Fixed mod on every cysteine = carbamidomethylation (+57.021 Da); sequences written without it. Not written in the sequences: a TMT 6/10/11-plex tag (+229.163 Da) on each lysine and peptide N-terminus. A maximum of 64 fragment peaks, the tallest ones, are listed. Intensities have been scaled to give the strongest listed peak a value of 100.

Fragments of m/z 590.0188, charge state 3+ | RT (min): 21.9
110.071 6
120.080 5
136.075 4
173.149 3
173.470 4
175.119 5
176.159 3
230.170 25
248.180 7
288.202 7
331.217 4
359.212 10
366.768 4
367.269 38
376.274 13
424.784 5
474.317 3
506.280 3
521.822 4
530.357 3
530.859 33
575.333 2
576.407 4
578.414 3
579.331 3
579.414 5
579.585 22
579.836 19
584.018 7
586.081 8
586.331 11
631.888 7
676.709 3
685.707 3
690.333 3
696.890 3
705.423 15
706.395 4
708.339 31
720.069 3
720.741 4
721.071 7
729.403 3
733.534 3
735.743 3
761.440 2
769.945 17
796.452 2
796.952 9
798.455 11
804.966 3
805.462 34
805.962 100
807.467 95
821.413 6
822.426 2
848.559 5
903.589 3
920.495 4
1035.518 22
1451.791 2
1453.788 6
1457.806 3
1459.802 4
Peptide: EFSDLVDKK, 99%
Modified residues: only the fixed ones | Explained intensity: 34% | Bonds covered: 7 of 8 | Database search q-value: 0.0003 | Protein's organism: Chaetomium thermophilum | Precursor neutral mass: 1767.035 Da | Order not shown by the fragments: S3-D4
Identified fragments:
mz,ion
376.274,y(1)+
733.534,y(2)+
367.269,y(2)++
848.559,y(3)+
424.784,y(3)++
474.317,y(4)++
530.859,y(5)++
631.888,y(7)++
705.423,y(8)++
359.212,b(1)+
506.280,b(2)+
708.339,b(4)+
920.495,b(6)+
1035.518,b(7)+
696.890,b(8)++
690.333,b(4)-H2O+
331.217,a(1)+
584.018,p-H2O+++
120.080,F immonium
230.170,tag ion

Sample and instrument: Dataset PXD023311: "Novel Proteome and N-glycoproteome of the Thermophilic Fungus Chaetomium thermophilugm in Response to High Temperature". Sample source (organism): Thermochaetoides thermophila. Sample details: strain: CGMCC 3.17990; material: mycelium; medium: CCM medium; time: 3 days growth; temperature: 30, 50 and 55 °C mixed in one TMT set; fraction: 1. The proteins had been digested by trypsin. How were the spectra acquired? On Q Exactive Plus, using HCD.